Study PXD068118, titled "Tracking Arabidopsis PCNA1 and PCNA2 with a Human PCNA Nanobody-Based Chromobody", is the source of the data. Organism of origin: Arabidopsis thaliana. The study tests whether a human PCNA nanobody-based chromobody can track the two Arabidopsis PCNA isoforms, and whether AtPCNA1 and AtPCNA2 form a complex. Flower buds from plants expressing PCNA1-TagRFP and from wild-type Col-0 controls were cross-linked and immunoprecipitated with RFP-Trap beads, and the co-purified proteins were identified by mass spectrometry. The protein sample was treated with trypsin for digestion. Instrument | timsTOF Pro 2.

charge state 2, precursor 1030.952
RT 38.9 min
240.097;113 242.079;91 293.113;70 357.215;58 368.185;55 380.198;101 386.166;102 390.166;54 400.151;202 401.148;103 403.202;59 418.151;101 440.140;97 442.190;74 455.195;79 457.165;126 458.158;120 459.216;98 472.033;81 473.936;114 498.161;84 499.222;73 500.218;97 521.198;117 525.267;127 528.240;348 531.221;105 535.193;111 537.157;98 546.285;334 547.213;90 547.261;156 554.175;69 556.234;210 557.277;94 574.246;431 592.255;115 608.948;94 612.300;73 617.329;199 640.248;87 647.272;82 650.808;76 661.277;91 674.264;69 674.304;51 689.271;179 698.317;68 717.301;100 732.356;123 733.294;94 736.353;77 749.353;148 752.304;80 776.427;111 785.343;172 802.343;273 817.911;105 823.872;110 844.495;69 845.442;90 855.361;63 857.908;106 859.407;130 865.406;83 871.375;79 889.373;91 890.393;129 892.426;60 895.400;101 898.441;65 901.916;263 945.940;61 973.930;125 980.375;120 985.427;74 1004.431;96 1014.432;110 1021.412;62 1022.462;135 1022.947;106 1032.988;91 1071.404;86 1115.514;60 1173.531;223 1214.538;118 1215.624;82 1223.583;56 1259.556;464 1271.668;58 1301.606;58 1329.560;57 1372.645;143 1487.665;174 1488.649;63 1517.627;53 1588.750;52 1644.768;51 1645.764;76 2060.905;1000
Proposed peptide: DGSSAGVDLSGGYYDAGDNIK 0.99
Monoisotopic mass: 2059.8971 Da | Matched intensity: 42% | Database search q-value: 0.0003 | Protein's organism: Arabidopsis thaliana
Labelled peaks: 546.285 is y5; 617.329 is y6 +A; 732.356 is y7 +D; 895.400 is y8 +Y; 1115.514 is y10 +GY; 1259.556 is y12 +SG; 1372.645 is y13 +L; 1487.665 is y14 +D; 857.908 is y17 2+ +AGV; 418.151 is b5; 574.246 is b7 +GV; 689.271 is b8 +D; 802.343 is b9 +L; 889.373 is b10 +S; 1329.560 is b14; 357.215 is y3-NH3; 785.343 is y15-NH3 2+; 892.426 is y18-H2O 2+; 242.079 is b3-H2O; 400.151 is b5-H2O; 457.165 is b6-H2O; 556.234 is b7-H2O; 871.375 is b10-H2O; 985.427 is b12-H2O; 661.277 is a8; 1022.462 is p-NH3 2+; 2060.905 is p